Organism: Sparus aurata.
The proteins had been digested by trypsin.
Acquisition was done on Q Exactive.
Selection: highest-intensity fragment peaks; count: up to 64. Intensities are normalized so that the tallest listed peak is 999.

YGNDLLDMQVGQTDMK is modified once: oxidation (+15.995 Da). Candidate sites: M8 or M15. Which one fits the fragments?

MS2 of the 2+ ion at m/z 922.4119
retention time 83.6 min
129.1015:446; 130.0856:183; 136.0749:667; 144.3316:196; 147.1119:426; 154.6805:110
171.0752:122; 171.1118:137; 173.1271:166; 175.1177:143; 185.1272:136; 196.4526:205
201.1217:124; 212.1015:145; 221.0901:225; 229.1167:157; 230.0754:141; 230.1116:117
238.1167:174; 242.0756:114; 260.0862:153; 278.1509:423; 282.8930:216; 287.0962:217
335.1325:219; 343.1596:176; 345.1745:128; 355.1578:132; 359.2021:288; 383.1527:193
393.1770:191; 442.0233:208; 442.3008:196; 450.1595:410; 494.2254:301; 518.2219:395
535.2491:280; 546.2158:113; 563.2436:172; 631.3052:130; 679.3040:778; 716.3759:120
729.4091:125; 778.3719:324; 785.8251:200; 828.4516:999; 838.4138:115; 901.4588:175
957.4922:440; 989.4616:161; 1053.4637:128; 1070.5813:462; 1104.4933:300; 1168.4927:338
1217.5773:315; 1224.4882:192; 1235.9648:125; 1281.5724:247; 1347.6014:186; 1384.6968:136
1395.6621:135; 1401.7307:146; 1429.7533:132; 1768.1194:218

Modification site M8, peptide YGNDLLDM[+15.9949]QVGQTDMK. Checked against y2 at 278.1509, y6 at 679.3040 and y7 at 778.3719: M8 fits, no fit for M15.

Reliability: near certain
Peaks accounted for:
- y1-H2O, 129.1015
- y1-NH3, 130.0856
- imm Y, 136.0749
- y1, 147.1119
- b2, 221.0901
- y2, 278.1509
- int(GND), 287.0962
- b3, 335.1325
- int(NDL), 343.1596
- y3, 393.1770
- b4, 450.1595
- y4, 494.2254
- a5, 535.2491
- b5-NH3, 546.2158
- b5, 563.2436
- y6, 679.3040
- y7, 778.3719
- y9-CH4SO, 989.4616
- y9, 1053.4637
- y10-CH4SO, 1104.4933
- y10, 1168.4927
- y11-CH4SO, 1217.5773
- y11, 1281.5724